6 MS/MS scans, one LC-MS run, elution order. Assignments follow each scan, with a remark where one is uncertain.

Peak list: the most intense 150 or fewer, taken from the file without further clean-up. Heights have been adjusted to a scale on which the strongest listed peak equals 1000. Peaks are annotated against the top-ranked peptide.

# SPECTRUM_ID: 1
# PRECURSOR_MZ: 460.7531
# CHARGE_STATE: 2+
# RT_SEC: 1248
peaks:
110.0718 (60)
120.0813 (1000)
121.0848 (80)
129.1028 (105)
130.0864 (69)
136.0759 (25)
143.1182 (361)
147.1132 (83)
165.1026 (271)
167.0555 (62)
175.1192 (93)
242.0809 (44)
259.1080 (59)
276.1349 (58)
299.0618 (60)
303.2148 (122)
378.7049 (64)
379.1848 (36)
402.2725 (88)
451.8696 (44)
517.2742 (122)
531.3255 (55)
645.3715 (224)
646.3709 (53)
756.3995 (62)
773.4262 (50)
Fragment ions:
| m/z | ion |
|---|---|
| 147.1132 | y(1) |
| 303.2148 | y(2) |
| 531.3255 | y(4) |
| 645.3715 | y(5) |
| 773.4262 | y(6) |
| 276.1349 | b(2) |
| 129.1028 | y(1)-H2O |
| 130.0864 | y(1)-NH3 |
| 756.3995 | y(6)-NH3 |
| 378.7049 | y(6)-NH3^2 |
| 259.1080 | b(2)-NH3 |
| 379.1848 | b(6)-NH3^2 |
| 120.0813 | Imm-F |
| 121.0848 | Imm-F+i |
| 646.3709 | y(5)+i |
Candidates, best first:
1) FQNLDRK, almost certain, 98%
Formula: C40H65N13O12 | Bonds covered: 5 of 6 | Source protein: Actin related protein 2/3 complex subunit 1B (ARPC1B, A0A5F5PRS7) | Position in protein: 302-308

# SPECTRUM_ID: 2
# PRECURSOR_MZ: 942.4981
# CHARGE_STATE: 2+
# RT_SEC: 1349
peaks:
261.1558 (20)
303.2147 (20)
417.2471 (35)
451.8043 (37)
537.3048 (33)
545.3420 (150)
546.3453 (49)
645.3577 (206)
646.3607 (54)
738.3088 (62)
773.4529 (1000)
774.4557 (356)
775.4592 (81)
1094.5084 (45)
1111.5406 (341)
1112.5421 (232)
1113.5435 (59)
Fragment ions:
| m/z | ion |
|---|---|
| 1111.5406 | y(9) |
| 261.1558 | b(2) |
| 773.4529 | b(6) |
| 1094.5084 | y(9)-NH3 |
| 774.4557 | b(6)+i |
| 775.4592 | b(6)+2i |
| 1112.5421 | y(9)+i |
| 1113.5435 | y(9)+2i |
Candidates, best first:
1) LFEKVREVC(+57.02)PNVHEK, about even, 60%

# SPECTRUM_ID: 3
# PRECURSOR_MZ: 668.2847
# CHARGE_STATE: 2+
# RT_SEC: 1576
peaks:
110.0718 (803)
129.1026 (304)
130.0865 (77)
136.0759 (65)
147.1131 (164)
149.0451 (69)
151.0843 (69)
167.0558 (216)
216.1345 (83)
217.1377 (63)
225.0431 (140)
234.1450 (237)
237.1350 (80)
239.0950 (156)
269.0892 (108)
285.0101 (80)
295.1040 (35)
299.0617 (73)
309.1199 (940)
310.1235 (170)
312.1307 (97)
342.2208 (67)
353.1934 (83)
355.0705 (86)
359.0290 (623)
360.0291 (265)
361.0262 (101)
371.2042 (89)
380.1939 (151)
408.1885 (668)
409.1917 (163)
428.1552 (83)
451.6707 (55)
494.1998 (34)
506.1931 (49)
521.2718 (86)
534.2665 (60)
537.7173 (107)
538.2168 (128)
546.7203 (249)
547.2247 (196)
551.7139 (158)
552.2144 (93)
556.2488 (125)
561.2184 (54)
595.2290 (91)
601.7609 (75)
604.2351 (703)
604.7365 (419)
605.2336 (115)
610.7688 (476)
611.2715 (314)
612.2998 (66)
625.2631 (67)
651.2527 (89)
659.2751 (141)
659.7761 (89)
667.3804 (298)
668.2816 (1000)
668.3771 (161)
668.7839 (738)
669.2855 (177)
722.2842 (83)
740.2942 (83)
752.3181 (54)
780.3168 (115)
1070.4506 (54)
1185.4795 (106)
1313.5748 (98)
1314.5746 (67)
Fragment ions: none
Candidates, best first: no confident match

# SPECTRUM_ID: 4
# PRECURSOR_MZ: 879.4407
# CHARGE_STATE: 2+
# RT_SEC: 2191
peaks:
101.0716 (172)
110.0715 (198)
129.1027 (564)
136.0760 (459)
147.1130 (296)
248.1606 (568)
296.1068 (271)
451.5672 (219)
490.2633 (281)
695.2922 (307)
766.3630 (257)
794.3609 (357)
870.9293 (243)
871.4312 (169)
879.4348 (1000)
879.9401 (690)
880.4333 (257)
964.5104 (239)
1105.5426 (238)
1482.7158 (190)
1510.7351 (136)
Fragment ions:
| m/z | ion |
|---|---|
| 147.1130 | y(1) |
| 248.1606 | y(2) |
| 490.2633 | y(5) |
| 964.5104 | y(9) |
| 695.2922 | b(5) |
| 794.3609 | b(6) |
| 1105.5426 | b(9) |
| 129.1027 | y(1)-H2O |
| 296.1068 | a(2) |
| 766.3630 | a(6) |
| 870.9293 | precursor-NH3^2 |
| 879.4348 | precursor^2 |
| 101.0716 | Imm-Q |
| 136.0760 | Imm-Y |
| 871.4312 | precursor-NH3^2+i |
| 879.9401 | precursor^2+i |
Candidates, best first:
1) C(+57.02)YTNRVPLTYGGQTK, highly likely, 90%
Formula: C76H120N22O24S | Bonds covered: 6 of 14

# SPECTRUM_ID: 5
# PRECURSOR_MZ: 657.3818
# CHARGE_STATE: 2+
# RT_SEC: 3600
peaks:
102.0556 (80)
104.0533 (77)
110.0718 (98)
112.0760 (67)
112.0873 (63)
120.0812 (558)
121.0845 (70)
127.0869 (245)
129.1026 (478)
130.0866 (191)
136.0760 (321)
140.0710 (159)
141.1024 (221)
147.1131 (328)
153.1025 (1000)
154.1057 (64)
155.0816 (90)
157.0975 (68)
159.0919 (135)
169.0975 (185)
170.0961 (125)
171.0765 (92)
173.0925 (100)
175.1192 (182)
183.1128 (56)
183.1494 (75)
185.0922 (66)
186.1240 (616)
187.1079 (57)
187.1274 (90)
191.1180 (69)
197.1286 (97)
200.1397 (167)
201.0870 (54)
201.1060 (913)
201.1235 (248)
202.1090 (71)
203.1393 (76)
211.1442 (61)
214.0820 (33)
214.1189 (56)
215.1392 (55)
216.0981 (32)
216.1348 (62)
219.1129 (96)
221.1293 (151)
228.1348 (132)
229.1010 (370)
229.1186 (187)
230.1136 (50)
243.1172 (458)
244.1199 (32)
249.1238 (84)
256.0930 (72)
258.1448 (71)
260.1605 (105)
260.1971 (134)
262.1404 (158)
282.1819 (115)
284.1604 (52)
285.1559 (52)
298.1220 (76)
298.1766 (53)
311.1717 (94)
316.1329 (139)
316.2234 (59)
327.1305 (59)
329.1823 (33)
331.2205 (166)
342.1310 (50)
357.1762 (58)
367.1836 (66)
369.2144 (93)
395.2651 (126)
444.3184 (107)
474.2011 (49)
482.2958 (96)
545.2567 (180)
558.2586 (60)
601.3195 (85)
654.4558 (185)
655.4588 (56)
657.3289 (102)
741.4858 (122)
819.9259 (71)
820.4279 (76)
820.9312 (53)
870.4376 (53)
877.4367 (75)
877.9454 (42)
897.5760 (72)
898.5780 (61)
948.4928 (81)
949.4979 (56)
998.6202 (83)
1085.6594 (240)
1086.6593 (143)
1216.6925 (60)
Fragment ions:
| m/z | ion |
|---|---|
| 147.1131 | y(1) |
| 260.1971 | y(2) |
| 444.3184 | y(4) |
| 654.4558 | y(6) |
| 741.4858 | y(7) |
| 897.5760 | y(9) |
| 998.6202 | y(10) |
| 1085.6594 | y(11) |
| 1216.6925 | y(12) |
| 229.1010 | b(2) |
| 316.1329 | b(3) |
| 474.2011 | b(5) |
| 870.4376 | b(9) |
| 129.1026 | y(1)-H2O |
| 130.0866 | y(1)-NH3 |
| 298.1220 | b(3)-H2O |
| 201.1060 | a(2) |
| 258.1448 | internal-TGV |
| 282.1819 | internal-PLA |
| 284.1604 | internal-VSP |
| 298.1766 | internal-SPL |
| 369.2144 | internal-SPLA |
| 395.2651 | internal-PLAL |
| 104.0533 | Imm-M |
| 202.1090 | a(2)+i |
| 655.4588 | y(6)+i |
| 898.5780 | y(9)+i |
| 1086.6593 | y(11)+i |
Candidates, best first:
1) PMSTGVSPLALIK, highly likely, 90%
Formula: C59H104N14O17S | Bonds covered: 10 of 12

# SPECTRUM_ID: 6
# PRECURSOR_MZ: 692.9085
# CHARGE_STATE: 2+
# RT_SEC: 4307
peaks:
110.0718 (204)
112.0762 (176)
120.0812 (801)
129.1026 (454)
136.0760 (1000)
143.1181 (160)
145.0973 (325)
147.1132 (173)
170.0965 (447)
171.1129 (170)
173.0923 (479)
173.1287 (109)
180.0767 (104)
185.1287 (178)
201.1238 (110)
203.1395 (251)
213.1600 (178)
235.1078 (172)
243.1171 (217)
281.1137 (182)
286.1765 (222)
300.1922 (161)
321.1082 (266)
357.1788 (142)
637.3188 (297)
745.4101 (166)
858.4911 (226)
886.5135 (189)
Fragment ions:
| m/z | ion |
|---|---|
| 147.1132 | y(1) |
| 745.4101 | y(6) |
| 858.4911 | y(7) |
| 173.0923 | b(2) |
| 286.1765 | b(3) |
| 129.1026 | y(1)-H2O |
| 145.0973 | a(2) |
| 357.1788 | internal-IDQ |
Candidates, best first:
1) TAIAGIIDQIIEK, highly likely, 90%
Formula: C62H109N15O20 | Bonds covered: 5 of 12 | Source protein: Apolipoprotein B (APOB, A0A3Q2HRX3) | Position in protein: 2190-2202

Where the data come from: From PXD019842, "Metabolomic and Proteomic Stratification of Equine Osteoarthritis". Sampled organism(s): Equus caballus. Experimental condition: material: synovial fluid; extract: ProteoMiner depleted. Cleaved with trypsin. Spectra from Q Exactive.